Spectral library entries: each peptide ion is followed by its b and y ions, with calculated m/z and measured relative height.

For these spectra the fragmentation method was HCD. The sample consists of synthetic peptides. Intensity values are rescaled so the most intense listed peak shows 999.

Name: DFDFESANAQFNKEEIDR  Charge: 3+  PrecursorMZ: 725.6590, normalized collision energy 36
175.119,538 [y1] / 263.103,999 [b2] / 290.146,136 [y2] / 378.130,625 [b3] / 395.209,13 [y6++] / 403.230,200 [y3] /
452.230,12 [y7++] / 525.198,19 [b4] / 525.764,35 [y8++] / 532.273,306 [y4] / 589.794,45 [y9++] / 625.312,129 [y10++] /
654.241,12 [b5] / 661.315,340 [y5] / 682.334,136 [y11++] / 717.852,98 [y12++] / 761.368,268 [y13++] / 789.410,195 [y6] /
825.890,105 [y14++] / 899.424,60 [y15++] / 903.453,337 [y7] / 956.937,25 [y16++] / 1050.521,501 [y8] / 1178.580,275 [y9] /
1249.617,219 [y10] / 1363.660,143 [y11] / 1434.697,53 [y12] / 1521.729,50 [y13] / 1650.772,9 [y14]

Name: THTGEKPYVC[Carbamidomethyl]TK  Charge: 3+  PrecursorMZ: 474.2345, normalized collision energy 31
147.113,215 [y1] / 239.114,956 [b2] / 248.160,110 [y2] / 340.162,144 [b3] / 376.190,45 [b7++] / 384.191,694 [y6++] /
397.183,24 [b4] / 408.191,283 [y3] / 448.239,128 [y7++] / 507.256,372 [b9++] / 507.260,372 [y4] / 526.226,168 [b5] /
541.271,139 [y9++] / 591.795,999 [y10++] / 654.321,97 [b6] / 660.324,43 [y11++] / 670.323,372 [y5] / 767.376,890 [y6] /
895.471,80 [y7]

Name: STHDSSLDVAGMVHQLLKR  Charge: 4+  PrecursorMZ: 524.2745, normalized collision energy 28
175.119,29 [y1] / 189.087,2 [b2] / 303.214,11 [y2] / 308.122,5 [b6++] / 326.146,11 [b3] / 329.224,3 [y5++] /
342.208,8 [y8+++] / 361.215,16 [y9+++] / 364.664,16 [b7++] / 384.894,72 [y10+++] / 397.753,65 [y6++] / 416.298,13 [y3] /
417.917,51 [y11+++] / 422.178,172 [b8++] / 441.173,16 [b4] / 447.288,60 [y7++] / 456.259,18 [y12+++] / 471.712,73 [b9++] /
493.954,5 [y13+++] / 507.230,20 [b10++] / 512.808,63 [y8++] / 528.205,20 [b5] / 529.382,16 [y4] / 535.741,6 [b11++] /
541.319,827 [y9++] / 576.837,999 [y10++] / 615.237,97 [b6] / 626.371,225 [y11++] / 636.004,7 [y17+++] / 657.441,36 [y5] /
683.885,272 [y12++] / 728.321,38 [b7] / 740.427,7 [y13++] / 794.500,40 [y6] / 843.348,324 [b8] / 893.568,10 [y7] /
942.416,53 [b9] / 1070.475,3 [b11] / 1081.630,3 [y9] / 1152.667,2 [y10]

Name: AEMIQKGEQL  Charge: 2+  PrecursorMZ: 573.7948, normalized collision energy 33
132.102,91 [y1] / 201.087,999 [b2] / 260.160,61 [y2] / 332.127,338 [b3] / 444.218,27 [b8++] / 445.212,59 [b4] /
446.225,15 [y4] / 473.755,11 [y8++] / 574.320,440 [y5] / 702.378,334 [y6] / 758.387,35 [b7] / 815.462,312 [y7] /
887.429,109 [b8] / 946.503,270 [y8] / 1015.488,31 [b9] / 1075.545,11 [y9]

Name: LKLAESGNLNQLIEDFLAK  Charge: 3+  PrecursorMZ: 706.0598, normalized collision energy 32
147.113,162 [y1] / 218.150,102 [y2] / 242.186,179 [b2] / 331.234,123 [y3] / 478.302,209 [y4] / 520.790,144 [b10++] /
584.820,151 [b11++] / 593.329,198 [y5] / 722.372,708 [y6] / 813.446,330 [b8] / 835.456,999 [y7] / 926.531,229 [b9] /
948.540,492 [y8] / 1040.573,193 [b10] / 1076.599,113 [y9] / 1168.632,120 [b11]

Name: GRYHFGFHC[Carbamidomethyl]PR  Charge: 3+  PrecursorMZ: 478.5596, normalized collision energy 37
175.119,999 [y1] / 214.130,137 [b2] / 257.630,158 [b4++] / 272.172,450 [y2] / 285.134,466 [y4++] / 331.164,94 [b5++] /
359.675,215 [b6++] / 377.193,110 [b3] / 387.179,135 [y6++] / 432.202,615 [y3] / 433.209,132 [b7++] / 514.252,777 [b4] /
569.261,561 [y4] / 661.320,49 [b5] / 716.330,166 [y5] / 718.342,187 [b6] / 773.351,403 [y6] / 865.410,150 [b7] /
920.420,126 [y7]

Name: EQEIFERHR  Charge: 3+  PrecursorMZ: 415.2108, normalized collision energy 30
175.119,347 [y1] / 234.643,130 [y3++] / 258.108,20 [b2] / 299.164,151 [y4++] / 312.178,87 [y2] / 372.699,999 [y5++] /
429.241,500 [y6++] / 468.279,16 [y3] / 493.762,831 [y7++] / 557.791,80 [y8++] / 597.322,5 [y4] / 744.390,16 [y5]

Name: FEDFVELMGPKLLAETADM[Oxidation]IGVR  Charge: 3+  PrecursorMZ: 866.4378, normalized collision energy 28
175.119,184 [y1] / 277.118,423 [b2] / 331.209,95 [y3] / 392.145,496 [b3] / 439.724,120 [y8++] / 539.214,127 [b4] /
638.282,120 [b5] / 706.355,290 [y6] / 765.421,128 [y14++] / 777.392,284 [y7] / 793.932,516 [y15++] / 859.452,359 [y16++] /
878.440,319 [y8] / 915.994,168 [y17++] / 980.516,846 [y18++] / 1007.483,183 [y9] / 1030.050,555 [y19++] / 1078.520,450 [y10] /
1103.584,254 [y20++] / 1161.098,999 [y21++] / 1162.563,176 [b21++] / 1225.619,168 [y22++]